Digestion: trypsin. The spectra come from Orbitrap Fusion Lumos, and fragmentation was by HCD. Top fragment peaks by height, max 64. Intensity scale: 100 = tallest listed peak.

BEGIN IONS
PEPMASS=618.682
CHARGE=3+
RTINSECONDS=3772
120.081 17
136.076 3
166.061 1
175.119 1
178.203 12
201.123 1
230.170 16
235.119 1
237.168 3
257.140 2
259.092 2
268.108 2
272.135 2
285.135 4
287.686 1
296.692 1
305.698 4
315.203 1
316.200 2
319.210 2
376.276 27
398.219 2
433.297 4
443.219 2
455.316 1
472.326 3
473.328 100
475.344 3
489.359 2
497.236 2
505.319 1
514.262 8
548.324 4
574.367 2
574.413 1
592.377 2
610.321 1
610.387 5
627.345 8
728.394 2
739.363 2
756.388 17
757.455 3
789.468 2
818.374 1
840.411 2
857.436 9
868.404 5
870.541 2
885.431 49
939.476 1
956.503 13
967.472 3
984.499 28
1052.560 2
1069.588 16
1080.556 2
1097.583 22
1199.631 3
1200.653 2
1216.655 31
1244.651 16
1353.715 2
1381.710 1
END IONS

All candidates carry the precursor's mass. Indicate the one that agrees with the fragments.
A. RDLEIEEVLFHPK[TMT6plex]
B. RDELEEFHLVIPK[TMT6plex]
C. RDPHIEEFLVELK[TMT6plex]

Answer: A (RDLEIEEVLFHPK[TMT6plex]). Looking at matched b and y ions, we get 17 for A, 6 for B and 3 for C.

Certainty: high, 99%
Fragment assignments: 120.081 imm. F | 230.170 intact tag | 235.119 HP internal | 237.168 y2(2+) | 257.140 FH-CO internal | 259.092 EE internal | 272.135 b2 | 285.135 FH internal | 305.698 y3(2+) | 376.276 y1 | 398.219 LFH internal | 443.219 b7(2+) | 455.316 y2-H2O | 473.328 y2 | 497.236 b4-NH3 | 514.262 b4 | 592.377 y3-H2O | 610.321 b5-NH3 | 610.387 y3 | 627.345 b5 | 728.394 a6 | 739.363 b6-NH3 | 756.388 b6 | 757.455 y4 | 857.436 a7 | 868.404 b7-NH3 | 870.541 y5 | 885.431 b7 | 956.503 a8 | 967.472 b8-NH3 | 984.499 b8 | 1069.588 a9 | 1080.556 b9-NH3 | 1097.583 b9 | 1216.655 a10 | 1244.651 b10 | 1353.715 a11 | 1381.710 b11